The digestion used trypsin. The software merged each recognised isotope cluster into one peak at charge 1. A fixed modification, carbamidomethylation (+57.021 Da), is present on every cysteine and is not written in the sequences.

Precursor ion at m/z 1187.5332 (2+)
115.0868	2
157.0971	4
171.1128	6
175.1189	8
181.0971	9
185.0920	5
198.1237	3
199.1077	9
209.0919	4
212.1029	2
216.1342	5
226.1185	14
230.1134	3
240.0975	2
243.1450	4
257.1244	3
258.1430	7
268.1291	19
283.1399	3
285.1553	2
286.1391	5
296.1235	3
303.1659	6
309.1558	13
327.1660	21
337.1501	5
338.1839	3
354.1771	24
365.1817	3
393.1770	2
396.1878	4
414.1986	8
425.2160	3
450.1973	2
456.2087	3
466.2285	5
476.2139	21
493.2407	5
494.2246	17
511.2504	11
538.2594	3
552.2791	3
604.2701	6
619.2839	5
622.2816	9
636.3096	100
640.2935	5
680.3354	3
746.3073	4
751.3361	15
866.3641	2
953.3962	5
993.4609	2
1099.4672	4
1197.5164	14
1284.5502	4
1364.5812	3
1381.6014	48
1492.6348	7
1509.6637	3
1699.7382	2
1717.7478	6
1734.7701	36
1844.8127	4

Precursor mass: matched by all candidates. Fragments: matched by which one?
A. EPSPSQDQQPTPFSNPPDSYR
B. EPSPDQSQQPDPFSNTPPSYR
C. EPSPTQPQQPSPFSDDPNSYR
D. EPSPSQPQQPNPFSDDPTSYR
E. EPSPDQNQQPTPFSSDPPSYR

(C)

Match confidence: very strong, 99%
Peak annotations: y1 at 175.1189; y2 at 338.1839; y3 at 425.2160; y5 at 636.3096; y6 at 751.3361; y7 at 866.3641; y8 at 953.3962; y10 at 1197.5164; y11 at 1284.5502; y12 at 1381.6014; y13 at 1509.6637; y15 at 1734.7701; b6 at 640.2935; b9 at 993.4609; y5-NH3 at 619.2839; y12-NH3 at 1364.5812; y13-NH3 at 1492.6348; y15-NH3 at 1717.7478; y16-H2O at 1844.8127; b2-H2O at 209.0919; b3-H2O at 296.1235; b4-H2O at 393.1770; b5-H2O at 494.2246; b6-H2O at 622.2816; a2 at 199.1077; a3 at 286.1391; PS-CO internal at 157.0971; PS internal at 185.0920; QP-CO internal at 198.1237; PN internal at 212.1029; QP internal at 226.1185; TQ internal at 230.1134; QQ internal at 257.1244; PTQ-H2O internal at 309.1558; PTQ internal at 327.1660; QPQ internal at 354.1771; SPTQ internal at 414.1986; PSPTQ internal at 511.2504; PQQPS internal at 538.2594; PTQPQ internal at 552.2791; PTQPQQ internal at 680.3354